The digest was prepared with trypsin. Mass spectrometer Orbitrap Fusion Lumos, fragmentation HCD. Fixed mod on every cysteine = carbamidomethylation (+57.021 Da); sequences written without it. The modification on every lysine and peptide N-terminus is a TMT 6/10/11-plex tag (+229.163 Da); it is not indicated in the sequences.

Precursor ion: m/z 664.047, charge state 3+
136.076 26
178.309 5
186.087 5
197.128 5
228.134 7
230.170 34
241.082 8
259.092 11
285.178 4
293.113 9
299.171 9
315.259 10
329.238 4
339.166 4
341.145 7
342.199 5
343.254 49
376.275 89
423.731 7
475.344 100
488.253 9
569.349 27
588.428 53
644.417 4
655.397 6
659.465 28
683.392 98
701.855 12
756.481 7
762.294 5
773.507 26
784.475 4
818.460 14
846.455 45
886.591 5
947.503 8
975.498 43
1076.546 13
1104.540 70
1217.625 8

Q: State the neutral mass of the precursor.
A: With 1.00728 as the proton mass, (m/z − 1.00728) × 3 = 1989.119 Da.

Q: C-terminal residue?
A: Lysine, i.e. K.

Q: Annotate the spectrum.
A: y1 +K (376.275), y2 +V (475.344), y3 +L (588.428), y4 +A (659.465), y5 +N (773.507), y6 +L (886.591), b1 +L (343.254), b3 +PE (569.349), b4 +N (683.392), b5 +Y (846.455), b6 +E (975.498), b7 +E (1104.540), b8 +L (1217.625), y5-17 (756.481), a1 (315.259), a4 (655.397), a5 (818.460), a6 (947.503), a7 (1076.546), NA internal (186.087), LN internal (228.134), EE-18 internal (241.082), EE internal (259.092), YE internal (293.113), LNA internal (299.171), PEN internal (341.145), PENYEE internal (762.294), Imm-Y (136.076), whole tag (230.170)

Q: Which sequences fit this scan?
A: LPENYEELNALVK (0.99)

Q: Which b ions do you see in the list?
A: b1, b3, b4, b5, b6, b7 and b8.

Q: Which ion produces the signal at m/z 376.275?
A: The annotation at m/z 376.275 is y1, which stands for the last residue (K), charge 1+.

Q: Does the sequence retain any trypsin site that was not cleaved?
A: No, none.

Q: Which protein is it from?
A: Carboxypeptidase B (Cpb1, B2RS76), residues 318 to 330.